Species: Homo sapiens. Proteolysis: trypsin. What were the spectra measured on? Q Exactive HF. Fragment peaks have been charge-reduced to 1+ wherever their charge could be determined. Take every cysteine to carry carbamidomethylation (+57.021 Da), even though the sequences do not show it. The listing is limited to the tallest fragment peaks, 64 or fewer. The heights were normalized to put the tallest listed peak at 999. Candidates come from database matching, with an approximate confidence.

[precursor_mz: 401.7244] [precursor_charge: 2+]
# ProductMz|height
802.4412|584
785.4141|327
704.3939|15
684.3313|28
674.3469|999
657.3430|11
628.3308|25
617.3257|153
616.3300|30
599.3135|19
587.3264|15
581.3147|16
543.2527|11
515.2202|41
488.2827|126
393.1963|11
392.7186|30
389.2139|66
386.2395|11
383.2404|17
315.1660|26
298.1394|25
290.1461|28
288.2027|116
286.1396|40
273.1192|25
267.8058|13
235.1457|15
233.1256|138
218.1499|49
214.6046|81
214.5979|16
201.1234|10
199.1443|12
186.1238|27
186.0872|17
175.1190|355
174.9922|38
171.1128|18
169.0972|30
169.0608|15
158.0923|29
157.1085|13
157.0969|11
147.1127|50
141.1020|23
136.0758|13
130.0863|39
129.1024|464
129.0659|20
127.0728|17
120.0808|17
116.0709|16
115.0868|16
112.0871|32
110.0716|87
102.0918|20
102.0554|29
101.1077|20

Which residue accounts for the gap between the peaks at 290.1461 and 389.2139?
A gap of 99.0678 fits valine (V), residue mass 99.0684.

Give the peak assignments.
674.3469: y6
802.4412: prec
175.1190: y1
617.3257: y5
488.2827: y4
389.2139: y3
286.1396: int. GEV
112.0871: R-NH3 immonium
392.7186: prec-H2O++
169.0972: b2-NH3
158.0923: y1-NH3
102.0554: E immonium
290.1461: y2
186.1238: b2
315.1660: b3
628.3308: b6
273.1192: y2-NH3
298.1394: b3-NH3
101.1077: a1
599.3135: y5-H2O
157.1085: y1-H2O
199.1443: int. VV

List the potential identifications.
  KGEVVDR: very strong

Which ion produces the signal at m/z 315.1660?
m/z 315.1660 = b3; the first 3 residues (KGE), charge 1+.

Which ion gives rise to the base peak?
It is y6 at m/z 674.3469: the last 6 residues (GEVVDR), charge 1+.

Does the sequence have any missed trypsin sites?
1 (after K1).